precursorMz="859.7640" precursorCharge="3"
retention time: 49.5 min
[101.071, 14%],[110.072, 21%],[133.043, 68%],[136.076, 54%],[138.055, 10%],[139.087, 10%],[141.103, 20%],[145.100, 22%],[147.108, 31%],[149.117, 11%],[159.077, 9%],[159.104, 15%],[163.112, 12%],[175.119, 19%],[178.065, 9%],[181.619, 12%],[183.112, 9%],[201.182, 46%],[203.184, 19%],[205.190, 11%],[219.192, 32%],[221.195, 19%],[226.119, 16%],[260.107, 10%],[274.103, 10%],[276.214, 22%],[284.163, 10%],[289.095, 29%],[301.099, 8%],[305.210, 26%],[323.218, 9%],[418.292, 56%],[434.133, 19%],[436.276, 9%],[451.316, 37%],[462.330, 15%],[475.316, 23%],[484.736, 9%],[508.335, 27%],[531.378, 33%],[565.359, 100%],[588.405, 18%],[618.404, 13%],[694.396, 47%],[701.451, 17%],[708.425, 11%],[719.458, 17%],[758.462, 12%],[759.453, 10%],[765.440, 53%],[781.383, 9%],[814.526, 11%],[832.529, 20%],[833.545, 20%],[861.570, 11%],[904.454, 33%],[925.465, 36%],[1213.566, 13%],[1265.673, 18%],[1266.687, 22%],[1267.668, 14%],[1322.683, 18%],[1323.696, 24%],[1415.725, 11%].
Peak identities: y1 (451.316) | y2 (508.335) | y3 (694.396) | y4 (765.440) | y5 (925.465) | y7 (1213.566) | b1 (418.292) | b2 (531.378) | b3 (618.404) | b4 (719.458) | b5 (832.529) | b9 (1265.673) | b4-H2O (701.451) | b5-H2O (814.526) | int SAD (274.103) | int C(cam)SAD (434.133) | imm Q (101.071) | imm C(cam) (133.043) | intact tag (305.210) | b9 iso1 (1266.687)
Proposed peptides:
- (itraq8)-LLSTLC(cam)SADVC(cam)QC(cam)AE(cam)GK(itraq8) (65%)
Measured neutral mass: 2576.270 Da

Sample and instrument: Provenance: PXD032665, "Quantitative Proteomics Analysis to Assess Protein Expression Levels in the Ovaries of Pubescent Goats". The sample was obtained from Capra hircus. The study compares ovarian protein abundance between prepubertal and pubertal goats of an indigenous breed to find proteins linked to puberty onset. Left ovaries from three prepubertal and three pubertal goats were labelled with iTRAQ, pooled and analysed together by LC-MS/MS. Sample conditions: strain: Anhui white goat; material: ovary; itraq mix: prepubertal and pubertal ovaries. Digestion enzyme: trypsin. What were the spectra measured on? Q Exactive HF.